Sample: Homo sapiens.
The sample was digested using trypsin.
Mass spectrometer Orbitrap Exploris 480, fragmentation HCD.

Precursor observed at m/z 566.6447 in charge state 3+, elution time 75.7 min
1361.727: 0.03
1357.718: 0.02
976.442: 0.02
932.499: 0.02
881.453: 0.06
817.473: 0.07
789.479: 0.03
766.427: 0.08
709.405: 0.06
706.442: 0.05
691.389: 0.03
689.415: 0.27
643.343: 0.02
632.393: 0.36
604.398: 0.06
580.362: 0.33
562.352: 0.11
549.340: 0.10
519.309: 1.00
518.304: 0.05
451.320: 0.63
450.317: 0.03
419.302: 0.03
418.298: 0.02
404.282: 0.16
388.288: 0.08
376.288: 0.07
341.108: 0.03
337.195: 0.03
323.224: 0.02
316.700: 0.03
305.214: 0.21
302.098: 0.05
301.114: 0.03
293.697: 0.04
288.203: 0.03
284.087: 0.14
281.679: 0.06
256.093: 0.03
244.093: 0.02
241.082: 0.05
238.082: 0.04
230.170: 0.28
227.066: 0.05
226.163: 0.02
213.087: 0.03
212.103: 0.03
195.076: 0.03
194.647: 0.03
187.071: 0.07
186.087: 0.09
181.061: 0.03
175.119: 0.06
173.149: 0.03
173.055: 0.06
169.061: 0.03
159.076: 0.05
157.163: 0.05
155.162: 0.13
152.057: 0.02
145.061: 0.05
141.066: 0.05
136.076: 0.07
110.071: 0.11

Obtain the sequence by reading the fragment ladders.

Precursor m/z = 566.6447, charge = 3+, neutral mass = 1696.912 Da.

y series (read from the C-terminus; start 19.018, water plus a proton):
y1 451.320: +432.302 = K(+304.21)
y2 580.362: +129.042 = E
y3 709.405: +129.043 = E
y4 766.427: +57.022 = G
y5 881.453: +115.026 = possibly D
From the final y ion to the whole peptide (MH+): 816.47 = a gap of unknown composition

Reading from the N-terminal end, the b series starts at a proton (1.007):
b1 404.282: +403.275 = V with the terminal +304.21
b2 519.309: +115.027 = D
b3 632.393: +113.084 = L/I
b4 689.415: +57.022 = G
b5 817.473: +128.058 = Q
b6 932.499: +115.026 = possibly D

From these steps alone: (+304.21)-VDLGQ[115.026 Da]GEEK(+304.21). Any L could be I.

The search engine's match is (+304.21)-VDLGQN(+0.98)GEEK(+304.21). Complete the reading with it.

115.026 Da is N(+0.98), whose residues add up to 115.027.
Calculated mass 1696.913 Da; observed 1696.912 Da.

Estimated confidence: secure, 99%
Annotation:
451.320  y1
226.163  y1++
580.362  y2
709.405  y3
766.427  y4
881.453  y5
404.282  b1
519.309  b2
632.393  b3
689.415  b4
817.473  b5
932.499  b6
562.352  y2-H2O
281.679  y2-H2O++
691.389  y3-H2O
376.288  a1
604.398  a3
789.479  a5
145.061  int N(+0.98)G-CO
159.076  int GE-CO
169.061  int GE-H2O
173.055  int N(+0.98)G
186.087  int GQ
187.071  int GE
244.093  int QN(+0.98)
284.087  int N(+0.98)GE-H2O
301.114  int GQN(+0.98)
302.098  int N(+0.98)GE
305.214  tag ion